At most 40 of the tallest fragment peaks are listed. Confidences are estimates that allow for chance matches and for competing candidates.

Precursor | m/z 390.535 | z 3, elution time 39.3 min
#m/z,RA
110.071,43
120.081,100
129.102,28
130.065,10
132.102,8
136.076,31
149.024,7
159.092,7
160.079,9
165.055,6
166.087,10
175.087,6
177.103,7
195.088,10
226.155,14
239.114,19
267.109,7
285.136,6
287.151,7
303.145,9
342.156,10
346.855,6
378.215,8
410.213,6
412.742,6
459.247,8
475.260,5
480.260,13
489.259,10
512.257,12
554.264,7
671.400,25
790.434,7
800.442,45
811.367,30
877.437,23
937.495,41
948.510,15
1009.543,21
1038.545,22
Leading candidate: MTHELVRHF
Match probability: 99%
Calculated monoisotopic mass: 1168.5811 Da
Matched intensity: 53%
Backbone bonds with an ion: 7 of 8
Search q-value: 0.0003
Source protein: Tensin-1 (TNS1, Q9HBL0)
Residues: 1623-1631
Organism: Homo sapiens
Precursor neutral mass: 1168.583 Da
Order not fixed by the main ion series: L5-V6
Peak annotations: imm(H) 110.071; imm(F) 120.081; y1 166.087; internal TH 239.114; internal HE 267.109; y2-H2O 285.136; y2 303.145; a3 342.156; y8 3+ 346.855; y3 459.247; y5 671.400; y6 800.442; y7 937.495; y8 1038.545

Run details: Taxonomy: Homo sapiens. The sample: material: primary tumor tissue (colon); clinical group: colorectal adenocarcinoma; extract: HLA class I peptides (W6/32 immunoprecipitation). Peptides analyzed as is, no protease digest. Acquisition instrument: Orbitrap Ascend.